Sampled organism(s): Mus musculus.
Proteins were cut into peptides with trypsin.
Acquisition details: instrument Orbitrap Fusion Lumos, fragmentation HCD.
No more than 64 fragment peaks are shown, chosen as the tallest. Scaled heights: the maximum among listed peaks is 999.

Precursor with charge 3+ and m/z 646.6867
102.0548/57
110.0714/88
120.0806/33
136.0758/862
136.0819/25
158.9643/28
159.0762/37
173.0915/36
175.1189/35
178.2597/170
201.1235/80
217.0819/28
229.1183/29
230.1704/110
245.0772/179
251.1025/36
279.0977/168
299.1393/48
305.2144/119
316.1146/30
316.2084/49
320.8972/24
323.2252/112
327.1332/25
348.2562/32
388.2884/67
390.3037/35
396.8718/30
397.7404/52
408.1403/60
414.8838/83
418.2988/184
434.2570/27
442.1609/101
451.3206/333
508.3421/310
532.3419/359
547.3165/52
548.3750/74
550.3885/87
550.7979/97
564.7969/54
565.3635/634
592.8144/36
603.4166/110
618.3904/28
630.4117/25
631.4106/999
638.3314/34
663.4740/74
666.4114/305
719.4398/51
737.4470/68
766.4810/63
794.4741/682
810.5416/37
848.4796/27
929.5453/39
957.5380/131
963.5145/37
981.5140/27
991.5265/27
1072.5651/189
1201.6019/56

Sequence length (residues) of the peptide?
Number of residues: 12.

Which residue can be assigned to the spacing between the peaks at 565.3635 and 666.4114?
Taking the difference yields 101.0479, in agreement with threonine (T), residue mass 101.0477.

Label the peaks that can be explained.
451.3206  y1
508.3421  y2
565.3635  y3
666.4114  y4
737.4470  y5
981.5140  y7
418.2988  b1
532.3419  b2
631.4106  b3
794.4741  b4
957.5380  b5
1072.5651  b6
1201.6019  b7
719.4398  y5-H2O
848.4796  y6-H2O
963.5145  y7-H2O
390.3037  a1
603.4166  a3
766.4810  a4
929.5453  a5
159.0762  int TG
173.0915  int AT
217.0819  int N[+0.9840]E-CO
245.0772  int N[+0.9840]E
251.1025  int YN[+0.9840]-CO
279.0977  int YN[+0.9840]
299.1393  int YY-CO
316.1146  int N[+0.9840]EA
327.1332  int YY
408.1403  int YN[+0.9840]E
442.1609  int YYN[+0.9840]
102.0548  immonium E
136.0758  immonium Y
305.2144  intact tag

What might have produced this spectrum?
- [+304.2071]-INVYYN[+0.9840]EATGGK[+304.2071] | 99%

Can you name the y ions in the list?
y1, y2, y3, y4, y5 and y7.

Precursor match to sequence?
The m/z should be 646.6870 in theory, so the error is -0.4 ppm.

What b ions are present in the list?
b1, b2, b3, b4, b5, b6 and b7.